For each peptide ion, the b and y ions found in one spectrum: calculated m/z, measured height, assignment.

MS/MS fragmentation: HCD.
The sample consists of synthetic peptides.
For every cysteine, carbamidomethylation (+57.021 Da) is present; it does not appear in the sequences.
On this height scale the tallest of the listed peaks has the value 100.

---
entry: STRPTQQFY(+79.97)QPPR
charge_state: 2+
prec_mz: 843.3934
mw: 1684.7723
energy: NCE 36
peakList:
- {x: 175.12, h: 36, annotation: "y1"}
- {x: 189.09, h: 4, annotation: "b2"}
- {x: 272.17, h: 23, annotation: "y2"}
- {x: 345.19, h: 90, annotation: "b3"}
- {x: 369.22, h: 100, annotation: "y3"}
- {x: 473.74, h: 5, annotation: "b8++"}
- {x: 497.28, h: 13, annotation: "y4"}
- {x: 543.29, h: 6, annotation: "b5"}
- {x: 595.26, h: 8, annotation: "b9++"}
- {x: 671.30, h: 36, annotation: "y10++"}
- {x: 740.31, h: 7, annotation: "y5"}
- {x: 749.35, h: 21, annotation: "y11++"}
- {x: 799.41, h: 28, annotation: "b7"}
- {x: 887.38, h: 33, annotation: "y6"}
- {x: 946.47, h: 25, annotation: "b8"}
- {x: 1189.50, h: 17, annotation: "b9"}
- {x: 1317.56, h: 58, annotation: "b10"}
- {x: 1341.60, h: 60, annotation: "y10"}

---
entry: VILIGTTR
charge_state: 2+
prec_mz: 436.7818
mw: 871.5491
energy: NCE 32
peakList:
- {x: 175.12, h: 18, annotation: "y1"}
- {x: 213.16, h: 35, annotation: "b2"}
- {x: 276.17, h: 2, annotation: "y2"}
- {x: 326.24, h: 7, annotation: "b3"}
- {x: 377.21, h: 1, annotation: "y3"}
- {x: 434.24, h: 44, annotation: "y4"}
- {x: 547.32, h: 45, annotation: "y5"}
- {x: 660.40, h: 100, annotation: "y6"}
- {x: 773.49, h: 7, annotation: "y7"}

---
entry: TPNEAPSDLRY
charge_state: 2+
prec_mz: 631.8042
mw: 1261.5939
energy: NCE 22
peakList:
- {x: 182.08, h: 1, annotation: "y1"}
- {x: 199.11, h: 15, annotation: "b2"}
- {x: 313.15, h: 4, annotation: "b3"}
- {x: 338.18, h: 2, annotation: "y2"}
- {x: 375.69, h: 3, annotation: "y6++"}
- {x: 411.21, h: 2, annotation: "y7++"}
- {x: 442.19, h: 30, annotation: "b4"}
- {x: 451.27, h: 49, annotation: "y3"}
- {x: 513.23, h: 52, annotation: "b5"}
- {x: 532.75, h: 11, annotation: "y9++"}
- {x: 541.27, h: 8, annotation: "b10++"}
- {x: 566.29, h: 2, annotation: "y4"}
- {x: 581.28, h: 58, annotation: "y10++"}
- {x: 610.28, h: 1, annotation: "b6"}
- {x: 653.33, h: 4, annotation: "y5"}
- {x: 750.38, h: 100, annotation: "y6"}
- {x: 812.34, h: 23, annotation: "b8"}
- {x: 821.42, h: 37, annotation: "y7"}
- {x: 950.46, h: 10, annotation: "y8"}
- {x: 1064.50, h: 15, annotation: "y9"}

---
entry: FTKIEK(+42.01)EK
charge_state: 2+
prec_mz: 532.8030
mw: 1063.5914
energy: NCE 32
peakList:
- {x: 147.11, h: 11, annotation: "y1"}
- {x: 249.12, h: 21, annotation: "b2"}
- {x: 276.16, h: 6, annotation: "y2"}
- {x: 377.22, h: 7, annotation: "b3"}
- {x: 395.23, h: 1, annotation: "b6++"}
- {x: 408.74, h: 77, annotation: "y6++"}
- {x: 446.26, h: 21, annotation: "y3"}
- {x: 459.27, h: 60, annotation: "y7++"}
- {x: 490.30, h: 12, annotation: "b4"}
- {x: 575.30, h: 49, annotation: "y4"}
- {x: 619.34, h: 4, annotation: "b5"}
- {x: 688.39, h: 100, annotation: "y5"}
- {x: 789.45, h: 5, annotation: "b6"}
- {x: 816.48, h: 71, annotation: "y6"}
- {x: 917.53, h: 19, annotation: "y7"}

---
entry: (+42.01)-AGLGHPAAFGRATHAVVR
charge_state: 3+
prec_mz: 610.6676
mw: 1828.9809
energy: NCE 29
peakList:
- {x: 171.08, h: 1, annotation: "b2"}
- {x: 175.12, h: 5, annotation: "y1"}
- {x: 284.16, h: 5, annotation: "b3"}
- {x: 341.18, h: 3, annotation: "b4"}
- {x: 478.24, h: 13, annotation: "b5"}
- {x: 539.28, h: 1, annotation: "b11++"}
- {x: 557.32, h: 1, annotation: "y10++"}
- {x: 581.35, h: 1, annotation: "y5"}
- {x: 592.84, h: 3, annotation: "y11++"}
- {x: 628.35, h: 5, annotation: "y12++"}
- {x: 676.88, h: 100, annotation: "y13++"}
- {x: 745.41, h: 10, annotation: "y14++"}
- {x: 753.44, h: 1, annotation: "y7"}
- {x: 773.92, h: 26, annotation: "y15++"}
- {x: 830.46, h: 2, annotation: "y16++"}
- {x: 858.97, h: 2, annotation: "y17++"}

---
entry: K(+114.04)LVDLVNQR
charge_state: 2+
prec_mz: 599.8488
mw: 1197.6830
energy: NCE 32
peakList:
- {x: 175.12, h: 4, annotation: "y1"}
- {x: 303.18, h: 3, annotation: "y2"}
- {x: 356.23, h: 13, annotation: "b2"}
- {x: 417.22, h: 13, annotation: "y3"}
- {x: 455.30, h: 17, annotation: "b3"}
- {x: 516.29, h: 14, annotation: "y4"}
- {x: 570.32, h: 4, annotation: "b4"}
- {x: 629.37, h: 29, annotation: "y5"}
- {x: 683.41, h: 4, annotation: "b5"}
- {x: 744.40, h: 56, annotation: "y6"}
- {x: 782.48, h: 3, annotation: "b6"}
- {x: 843.47, h: 100, annotation: "y7"}
- {x: 956.55, h: 29, annotation: "y8"}

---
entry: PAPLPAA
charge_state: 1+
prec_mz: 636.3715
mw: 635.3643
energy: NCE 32
peakList:
- {x: 169.10, h: 42, annotation: "b2"}
- {x: 258.14, h: 100, annotation: "y3"}
- {x: 266.15, h: 39, annotation: "b3"}
- {x: 371.23, h: 4, annotation: "y4"}
- {x: 379.23, h: 41, annotation: "b4"}
- {x: 468.28, h: 24, annotation: "y5"}
- {x: 476.29, h: 3, annotation: "b5"}
- {x: 539.32, h: 5, annotation: "y6"}
- {x: 547.32, h: 2, annotation: "b6"}

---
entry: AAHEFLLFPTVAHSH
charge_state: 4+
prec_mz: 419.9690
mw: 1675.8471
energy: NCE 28
peakList:
- {x: 156.08, h: 11, annotation: "y1"}
- {x: 243.11, h: 10, annotation: "y2"}
- {x: 250.13, h: 9, annotation: "y7+++"}
- {x: 275.64, h: 1, annotation: "y5++"}
- {x: 280.14, h: 4, annotation: "b3"}
- {x: 299.15, h: 3, annotation: "y8+++"}
- {x: 326.16, h: 5, annotation: "y6++"}
- {x: 335.17, h: 1, annotation: "b6++"}
- {x: 374.69, h: 100, annotation: "y7++"}
- {x: 380.17, h: 8, annotation: "y3"}
- {x: 409.18, h: 13, annotation: "b4"}
- {x: 448.22, h: 18, annotation: "y8++"}
- {x: 451.20, h: 14, annotation: "y4"}
- {x: 550.27, h: 18, annotation: "y5"}
- {x: 556.25, h: 27, annotation: "b5"}
- {x: 651.32, h: 23, annotation: "y6"}
- {x: 669.34, h: 38, annotation: "b6"}
- {x: 748.37, h: 11, annotation: "y7"}
- {x: 782.42, h: 16, annotation: "b7"}

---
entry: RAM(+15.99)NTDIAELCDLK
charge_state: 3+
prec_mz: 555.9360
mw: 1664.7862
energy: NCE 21
peakList:
- {x: 147.11, h: 5, annotation: "y1"}
- {x: 245.12, h: 1, annotation: "b4++"}
- {x: 260.20, h: 6, annotation: "y2"}
- {x: 295.64, h: 12, annotation: "b5++"}
- {x: 324.67, h: 6, annotation: "y5++"}
- {x: 353.15, h: 30, annotation: "b6++"}
- {x: 375.18, h: 3, annotation: "b3"}
- {x: 375.22, h: 6, annotation: "y3"}
- {x: 389.19, h: 4, annotation: "y6++"}
- {x: 409.69, h: 29, annotation: "b7++"}
- {x: 424.71, h: 28, annotation: "y7++"}
- {x: 445.21, h: 27, annotation: "b8++"}
- {x: 481.25, h: 13, annotation: "y8++"}
- {x: 489.22, h: 5, annotation: "b4"}
- {x: 509.73, h: 13, annotation: "b9++"}
- {x: 535.25, h: 31, annotation: "y4"}
- {x: 566.28, h: 4, annotation: "b10++"}
- {x: 590.27, h: 6, annotation: "b5"}
- {x: 648.34, h: 41, annotation: "y5"}
- {x: 703.81, h: 2, annotation: "b12++"}
- {x: 705.30, h: 100, annotation: "b6"}
- {x: 777.38, h: 64, annotation: "y6"}
- {x: 818.38, h: 45, annotation: "b7"}
- {x: 848.42, h: 77, annotation: "y7"}
- {x: 889.42, h: 13, annotation: "b8"}
- {x: 961.50, h: 12, annotation: "y8"}
- {x: 1018.46, h: 10, annotation: "b9"}
- {x: 1076.53, h: 6, annotation: "y9"}

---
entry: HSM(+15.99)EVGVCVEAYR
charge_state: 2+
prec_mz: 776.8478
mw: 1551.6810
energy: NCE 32
peakList:
- {x: 175.12, h: 18, annotation: "y1"}
- {x: 225.10, h: 78, annotation: "b2"}
- {x: 338.18, h: 4, annotation: "y2"}
- {x: 372.13, h: 4, annotation: "b3"}
- {x: 399.18, h: 4, annotation: "y6++"}
- {x: 409.22, h: 19, annotation: "y3"}
- {x: 458.69, h: 2, annotation: "b8++"}
- {x: 501.18, h: 14, annotation: "b4"}
- {x: 538.26, h: 6, annotation: "y4"}
- {x: 600.24, h: 13, annotation: "b5"}
- {x: 637.33, h: 10, annotation: "y5"}
- {x: 657.27, h: 4, annotation: "b6"}
- {x: 756.33, h: 7, annotation: "b7"}
- {x: 797.36, h: 33, annotation: "y6"}
- {x: 896.43, h: 11, annotation: "y7"}
- {x: 916.37, h: 4, annotation: "b8"}
- {x: 953.45, h: 100, annotation: "y8"}
- {x: 1015.43, h: 2, annotation: "b9"}
- {x: 1052.52, h: 43, annotation: "y9"}
- {x: 1144.48, h: 3, annotation: "b10"}
- {x: 1181.56, h: 46, annotation: "y10"}
- {x: 1328.60, h: 23, annotation: "y11"}
- {x: 1415.63, h: 22, annotation: "y12"}

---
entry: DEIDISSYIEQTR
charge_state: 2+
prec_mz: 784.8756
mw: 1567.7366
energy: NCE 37
peakList:
- {x: 175.12, h: 14, annotation: "y1"}
- {x: 245.08, h: 100, annotation: "b2"}
- {x: 276.17, h: 6, annotation: "y2"}
- {x: 358.16, h: 14, annotation: "b3"}
- {x: 404.23, h: 14, annotation: "y3"}
- {x: 473.19, h: 22, annotation: "b4"}
- {x: 533.27, h: 14, annotation: "y4"}
- {x: 646.35, h: 14, annotation: "y5"}
- {x: 809.42, h: 12, annotation: "y6"}
- {x: 896.45, h: 24, annotation: "y7"}
- {x: 983.48, h: 67, annotation: "y8"}
- {x: 1096.56, h: 17, annotation: "y9"}
- {x: 1211.59, h: 23, annotation: "y10"}
- {x: 1324.67, h: 2, annotation: "y11"}

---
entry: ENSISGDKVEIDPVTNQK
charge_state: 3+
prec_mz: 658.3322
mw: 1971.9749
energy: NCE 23
peakList:
- {x: 244.09, h: 11, annotation: "b2"}
- {x: 331.12, h: 10, annotation: "b3"}
- {x: 343.70, h: 54, annotation: "y6++"}
- {x: 401.21, h: 18, annotation: "y7++"}
- {x: 444.21, h: 3, annotation: "b4"}
- {x: 457.75, h: 7, annotation: "y8++"}
- {x: 490.26, h: 10, annotation: "y4"}
- {x: 530.25, h: 7, annotation: "b10++"}
- {x: 586.79, h: 3, annotation: "b11++"}
- {x: 589.33, h: 5, annotation: "y5"}
- {x: 644.31, h: 16, annotation: "b12++"}
- {x: 686.38, h: 67, annotation: "y6"}
- {x: 693.37, h: 3, annotation: "y12++"}
- {x: 721.88, h: 26, annotation: "y13++"}
- {x: 765.39, h: 100, annotation: "y14++"}
- {x: 801.41, h: 31, annotation: "y7"}
- {x: 821.94, h: 20, annotation: "y15++"}
- {x: 865.45, h: 38, annotation: "y16++"}
- {x: 914.49, h: 11, annotation: "y8"}
- {x: 930.45, h: 3, annotation: "b9"}
- {x: 1043.54, h: 8, annotation: "y9"}
- {x: 1059.50, h: 7, annotation: "b10"}
- {x: 1172.58, h: 3, annotation: "b11"}
- {x: 1287.61, h: 5, annotation: "b12"}